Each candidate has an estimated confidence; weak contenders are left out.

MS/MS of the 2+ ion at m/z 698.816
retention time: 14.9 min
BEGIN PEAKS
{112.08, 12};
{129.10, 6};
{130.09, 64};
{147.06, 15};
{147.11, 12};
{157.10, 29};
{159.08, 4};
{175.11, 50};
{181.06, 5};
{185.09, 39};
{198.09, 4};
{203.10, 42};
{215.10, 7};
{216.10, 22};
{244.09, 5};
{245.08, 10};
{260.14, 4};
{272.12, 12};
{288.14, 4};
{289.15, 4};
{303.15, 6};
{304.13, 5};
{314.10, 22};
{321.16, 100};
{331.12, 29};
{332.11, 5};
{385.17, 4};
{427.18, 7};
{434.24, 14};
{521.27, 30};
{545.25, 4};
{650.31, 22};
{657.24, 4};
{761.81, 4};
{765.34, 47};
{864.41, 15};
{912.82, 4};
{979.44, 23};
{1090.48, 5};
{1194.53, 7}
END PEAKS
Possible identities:
1) TTSQDVDESIC[+71.0371]K - 90%
PTMs: propionamide on C11 | Chemical formula: C55H93N15O25S | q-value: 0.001 | Residues the ladder does not order: S3-Q4
Peak assignments: 129.10 -> y1-18, 130.09 -> y1-17, 147.11 -> y1, 175.11 -> a2, 185.09 -> b2-18, 198.09 -> internal SQ-18, 203.10 -> b2, 215.10 -> internal DV, 216.10 -> internal SQ, 244.09 -> internal QD, 245.08 -> internal DE, 260.14 -> internal IC[+71.0371]-28, 272.12 -> b3-18, 288.14 -> internal IC[+71.0371], 303.15 -> y2-18, 304.13 -> y2-17, 314.10 -> internal DES-18, 321.16 -> y2, 331.12 -> internal SQD, 332.11 -> internal DES, 434.24 -> y3, 521.27 -> y4, 545.25 -> y9-18^2, 650.31 -> y5, 765.34 -> y6, 864.41 -> y7, 979.44 -> y8, 1090.48 -> y9-17, 1194.53 -> y10

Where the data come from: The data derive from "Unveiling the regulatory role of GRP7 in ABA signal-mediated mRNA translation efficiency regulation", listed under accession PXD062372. The analysed material came from Arabidopsis thaliana. Sample details: material: seedlings, 3 days old; strain: Col-0; genotype: pACTIN2::FLAG-eL18y transgenic; extract: anti-FLAG immunoprecipitate; method: in-gel digest, nanoLC-MS/MS Q Exactive. Proteins were digested with trypsin. These are HCD spectra.